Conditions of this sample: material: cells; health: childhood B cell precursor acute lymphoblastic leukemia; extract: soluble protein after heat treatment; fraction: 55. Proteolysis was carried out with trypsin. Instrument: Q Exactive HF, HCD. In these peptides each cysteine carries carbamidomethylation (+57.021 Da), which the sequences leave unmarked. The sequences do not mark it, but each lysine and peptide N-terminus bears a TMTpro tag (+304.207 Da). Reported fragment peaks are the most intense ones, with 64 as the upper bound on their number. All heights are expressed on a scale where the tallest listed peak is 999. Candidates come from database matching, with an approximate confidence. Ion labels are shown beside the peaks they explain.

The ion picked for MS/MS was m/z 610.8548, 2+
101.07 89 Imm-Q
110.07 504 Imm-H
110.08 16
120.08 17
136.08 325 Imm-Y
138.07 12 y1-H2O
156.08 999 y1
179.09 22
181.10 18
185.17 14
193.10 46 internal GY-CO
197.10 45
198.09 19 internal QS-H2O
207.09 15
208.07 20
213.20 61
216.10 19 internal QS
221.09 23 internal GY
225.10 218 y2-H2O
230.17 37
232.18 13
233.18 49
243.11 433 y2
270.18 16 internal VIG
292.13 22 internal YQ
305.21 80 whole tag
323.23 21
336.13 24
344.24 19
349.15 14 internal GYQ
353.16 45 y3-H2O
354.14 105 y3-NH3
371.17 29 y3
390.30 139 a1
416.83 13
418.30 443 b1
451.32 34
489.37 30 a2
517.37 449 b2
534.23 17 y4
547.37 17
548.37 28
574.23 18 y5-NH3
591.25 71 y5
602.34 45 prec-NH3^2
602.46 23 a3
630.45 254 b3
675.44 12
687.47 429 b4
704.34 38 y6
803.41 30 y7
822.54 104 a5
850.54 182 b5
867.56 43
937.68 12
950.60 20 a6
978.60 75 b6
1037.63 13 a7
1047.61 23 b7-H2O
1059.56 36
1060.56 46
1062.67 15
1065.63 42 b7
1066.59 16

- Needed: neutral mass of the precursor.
  Result 1219.695 Da; calc: (m/z − 1.00728) × 2.

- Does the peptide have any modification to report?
  No, none to report.

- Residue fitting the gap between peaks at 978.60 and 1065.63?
  The gap equals 87.03 and corresponds to serine (S), which has a residue mass of 87.03.

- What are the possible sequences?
  IVIGYQSH
Probability correct: 99%
Competing matches: n/a

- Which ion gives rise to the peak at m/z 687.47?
  The ion b4 accounts for m/z 687.47: the first 4 residues (IVIG), charge 1+.